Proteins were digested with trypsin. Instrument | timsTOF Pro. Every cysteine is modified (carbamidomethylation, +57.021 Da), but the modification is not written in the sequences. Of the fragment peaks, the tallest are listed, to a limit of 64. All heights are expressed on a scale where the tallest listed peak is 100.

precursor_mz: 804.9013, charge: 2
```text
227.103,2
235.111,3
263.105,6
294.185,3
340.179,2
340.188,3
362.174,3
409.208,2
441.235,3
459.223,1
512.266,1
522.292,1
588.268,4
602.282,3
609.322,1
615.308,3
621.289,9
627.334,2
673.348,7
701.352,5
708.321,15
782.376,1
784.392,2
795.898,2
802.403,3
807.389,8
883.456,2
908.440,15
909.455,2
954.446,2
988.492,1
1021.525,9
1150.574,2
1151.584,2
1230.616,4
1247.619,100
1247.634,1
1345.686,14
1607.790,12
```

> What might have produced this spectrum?
FDVPELTVSPDDFK (confident)

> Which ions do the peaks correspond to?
{"y2": 294.185, "y3": 409.208, "y5": 621.289, "y6": 708.321, "y7": 807.389, "y8": 908.440, "y9": 1021.525, "y10": 1150.574, "y11": 1247.619, "b2": 263.105, "b3": 362.174, "b4": 459.223, "b5": 588.268, "b6": 701.352, "b7": 802.403, "b9": 988.492, "y11-18^2+": 615.308, "b7-18": 784.392, "b8-18": 883.456, "a2": 235.111, "prec-18^2+": 795.898, "internal-PE": 227.103, "internal-PEL": 340.188, "internal-PELT": 441.235, "internal-PELTVS": 627.334, "y10 isotope": 1151.584}

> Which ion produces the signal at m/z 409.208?
Assignment for m/z 409.208: y3, i.e. the last 3 residues (DFK), charge 1+.

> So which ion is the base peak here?
mz=1247.619; ion=y11; description=the last 11 residues (PELTVSPDDFK), charge 1+

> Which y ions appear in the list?
y2, y3, y5, y6, y7, y8, y9, y10 and y11.

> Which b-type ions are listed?
b2, b3, b4, b5, b6, b7 and b9.